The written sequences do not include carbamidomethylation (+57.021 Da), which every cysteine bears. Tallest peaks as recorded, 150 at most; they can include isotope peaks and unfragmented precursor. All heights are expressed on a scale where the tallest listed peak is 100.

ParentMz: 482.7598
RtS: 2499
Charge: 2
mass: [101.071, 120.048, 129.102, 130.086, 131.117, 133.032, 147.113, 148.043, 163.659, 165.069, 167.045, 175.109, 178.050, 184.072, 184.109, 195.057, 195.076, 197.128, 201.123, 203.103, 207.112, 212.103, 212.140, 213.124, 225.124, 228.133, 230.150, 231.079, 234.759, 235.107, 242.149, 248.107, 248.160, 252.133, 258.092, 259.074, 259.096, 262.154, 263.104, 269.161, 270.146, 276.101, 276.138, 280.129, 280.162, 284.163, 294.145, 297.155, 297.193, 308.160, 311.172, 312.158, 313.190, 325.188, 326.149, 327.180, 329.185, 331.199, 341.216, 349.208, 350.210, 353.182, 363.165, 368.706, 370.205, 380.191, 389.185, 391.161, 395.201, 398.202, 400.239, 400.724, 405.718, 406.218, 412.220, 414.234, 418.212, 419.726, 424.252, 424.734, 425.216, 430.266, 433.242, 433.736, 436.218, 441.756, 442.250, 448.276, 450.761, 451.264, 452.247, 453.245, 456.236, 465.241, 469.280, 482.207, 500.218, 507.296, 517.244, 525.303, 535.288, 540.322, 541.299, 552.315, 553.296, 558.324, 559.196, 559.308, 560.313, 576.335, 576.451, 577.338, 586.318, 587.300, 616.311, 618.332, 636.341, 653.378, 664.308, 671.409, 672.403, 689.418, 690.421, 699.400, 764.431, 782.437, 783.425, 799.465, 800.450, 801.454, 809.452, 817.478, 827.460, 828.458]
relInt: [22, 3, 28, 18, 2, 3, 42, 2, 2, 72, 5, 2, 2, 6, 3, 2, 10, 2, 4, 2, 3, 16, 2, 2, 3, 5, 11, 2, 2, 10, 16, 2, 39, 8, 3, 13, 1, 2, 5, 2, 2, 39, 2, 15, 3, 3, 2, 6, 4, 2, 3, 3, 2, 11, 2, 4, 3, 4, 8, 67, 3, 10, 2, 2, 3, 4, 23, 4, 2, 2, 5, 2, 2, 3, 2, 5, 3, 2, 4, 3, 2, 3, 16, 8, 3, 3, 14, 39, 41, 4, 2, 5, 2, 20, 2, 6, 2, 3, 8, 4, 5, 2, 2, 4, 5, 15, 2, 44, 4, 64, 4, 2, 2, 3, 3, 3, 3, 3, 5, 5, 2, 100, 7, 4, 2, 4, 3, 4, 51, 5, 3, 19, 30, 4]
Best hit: M[+15.9949]QLQVTTK
Conf.: firm, 99%
Competing matches: none
Chemical formula: C40H73N11O14S | Monoisotopic mass: 963.5059 Da | Precursor error: -0.9 ppm | Explained intensity: 65% | Bonds covered: 7 of 7 | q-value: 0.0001 | Measured neutral mass: 963.505 Da
Matched peaks: immonium Q = 101.071 | a(1) = 120.048 | y(1)-18 = 129.102 | y(1)-17 = 130.086 | y(1) = 147.113 | int(TT-28) = 175.109 | int(VT) = 201.123 | int(TT) = 203.103 | b(2)-64 = 212.103 | int(QV) = 228.133 | y(2)-18 = 230.150 | int(QL) = 242.149 | a(2) = 248.107 | y(2) = 248.160 | b(2)-18 = 258.092 | b(2)-17 = 259.074 | b(2)-18 iso1 = 259.096 | b(2) = 276.101 | b(3)-64 = 325.188 | y(3)-18 = 331.199 | int(LQV) = 341.216 | y(3) = 349.208 | y(3) iso1 = 350.210 | int(QLQ) = 370.205 | b(3) = 389.185 | y(7)-18^2 = 400.239 | y(4)-18 = 430.266 | y(4) = 448.276 | precursor-64^2 = 450.761 | precursor-64^2 iso1 = 451.264 | b(4)-64 = 453.245 | b(4)-17 = 500.218 | b(4) = 517.244 | b(5)-64 = 552.315 | y(5)-18 = 558.324 | y(5)-17 = 559.308 | y(5)-17 iso1 = 560.313 | y(5) = 576.335 | y(5) iso1 = 577.338 | b(5) = 616.311 | y(6)-18 = 671.409 | y(6) = 689.418 | y(6) iso1 = 690.421 | y(7)-18 = 799.465 | y(7)-17 = 800.450 | y(7)-17 iso1 = 801.454 | y(7) = 817.478

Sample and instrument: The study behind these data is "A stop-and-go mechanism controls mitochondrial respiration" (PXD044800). Source species: Saccharomyces cerevisiae. The sample: material: mitochondria. Cleavage enzyme: trypsin. Acquisition was done on Orbitrap Exploris 480.